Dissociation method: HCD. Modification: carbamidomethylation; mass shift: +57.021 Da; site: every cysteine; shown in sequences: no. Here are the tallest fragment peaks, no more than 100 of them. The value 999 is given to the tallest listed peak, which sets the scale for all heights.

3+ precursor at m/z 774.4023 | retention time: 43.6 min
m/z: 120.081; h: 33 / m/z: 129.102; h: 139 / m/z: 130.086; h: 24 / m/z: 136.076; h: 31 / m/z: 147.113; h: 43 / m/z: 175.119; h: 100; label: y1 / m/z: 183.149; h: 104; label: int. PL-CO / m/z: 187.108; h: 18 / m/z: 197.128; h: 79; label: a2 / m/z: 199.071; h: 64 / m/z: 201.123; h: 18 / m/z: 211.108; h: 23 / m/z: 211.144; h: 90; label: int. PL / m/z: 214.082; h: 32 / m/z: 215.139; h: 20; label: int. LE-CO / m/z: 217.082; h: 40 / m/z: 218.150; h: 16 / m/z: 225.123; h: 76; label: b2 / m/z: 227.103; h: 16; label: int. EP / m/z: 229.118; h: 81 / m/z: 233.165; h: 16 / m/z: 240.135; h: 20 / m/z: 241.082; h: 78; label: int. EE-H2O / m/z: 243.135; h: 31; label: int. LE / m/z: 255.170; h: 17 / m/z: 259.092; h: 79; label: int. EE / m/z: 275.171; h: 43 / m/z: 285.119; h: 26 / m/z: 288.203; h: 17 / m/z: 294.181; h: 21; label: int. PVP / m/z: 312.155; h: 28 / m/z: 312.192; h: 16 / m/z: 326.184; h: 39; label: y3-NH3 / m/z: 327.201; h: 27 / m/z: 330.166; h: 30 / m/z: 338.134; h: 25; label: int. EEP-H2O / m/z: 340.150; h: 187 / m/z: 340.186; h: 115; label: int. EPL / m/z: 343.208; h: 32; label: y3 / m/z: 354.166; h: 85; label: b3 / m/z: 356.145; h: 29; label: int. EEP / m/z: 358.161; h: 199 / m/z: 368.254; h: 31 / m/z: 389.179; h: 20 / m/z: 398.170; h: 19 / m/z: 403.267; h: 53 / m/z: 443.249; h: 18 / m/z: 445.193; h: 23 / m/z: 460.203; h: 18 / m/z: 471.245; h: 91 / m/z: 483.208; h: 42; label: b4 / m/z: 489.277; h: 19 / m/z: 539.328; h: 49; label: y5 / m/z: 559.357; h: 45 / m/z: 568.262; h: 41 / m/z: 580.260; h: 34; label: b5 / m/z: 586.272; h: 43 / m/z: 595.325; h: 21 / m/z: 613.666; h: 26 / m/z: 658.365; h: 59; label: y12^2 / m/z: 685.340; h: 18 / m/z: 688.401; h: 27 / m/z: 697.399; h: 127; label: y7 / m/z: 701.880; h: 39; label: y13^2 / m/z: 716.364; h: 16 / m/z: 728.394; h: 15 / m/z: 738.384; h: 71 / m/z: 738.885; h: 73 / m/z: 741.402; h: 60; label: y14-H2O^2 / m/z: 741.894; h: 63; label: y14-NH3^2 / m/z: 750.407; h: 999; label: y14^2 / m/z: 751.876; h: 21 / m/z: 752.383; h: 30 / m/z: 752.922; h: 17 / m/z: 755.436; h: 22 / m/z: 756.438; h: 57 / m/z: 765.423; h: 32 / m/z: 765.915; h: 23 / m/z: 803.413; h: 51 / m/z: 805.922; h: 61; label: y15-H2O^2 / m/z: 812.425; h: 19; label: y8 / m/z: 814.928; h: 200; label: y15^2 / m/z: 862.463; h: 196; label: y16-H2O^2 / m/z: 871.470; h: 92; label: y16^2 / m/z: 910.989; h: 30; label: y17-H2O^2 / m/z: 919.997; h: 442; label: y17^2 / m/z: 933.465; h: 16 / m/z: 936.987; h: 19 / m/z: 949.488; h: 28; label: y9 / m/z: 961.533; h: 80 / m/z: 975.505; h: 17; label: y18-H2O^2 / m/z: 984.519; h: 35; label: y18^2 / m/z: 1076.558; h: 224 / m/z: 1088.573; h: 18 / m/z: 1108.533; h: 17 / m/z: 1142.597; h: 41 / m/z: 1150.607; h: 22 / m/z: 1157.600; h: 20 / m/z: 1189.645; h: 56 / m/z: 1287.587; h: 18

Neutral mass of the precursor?
Subtract 1.00728 from the m/z and multiply the result by 3: 2320.185 Da.

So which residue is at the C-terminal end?
Arginine, symbol R.

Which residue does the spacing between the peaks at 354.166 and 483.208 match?
The distance between the peaks is 129.042, which fits the residue mass of glutamate (E), 129.043.

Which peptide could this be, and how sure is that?
[Gln->pyro-Glu]-QLEEPLEPSPLRHDGTPVPAR 99%

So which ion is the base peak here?
Ion: y14^2. m/z: 750.407. Corresponds to the last 14 residues (PSPLRHDGTPVPAR), charge 2+.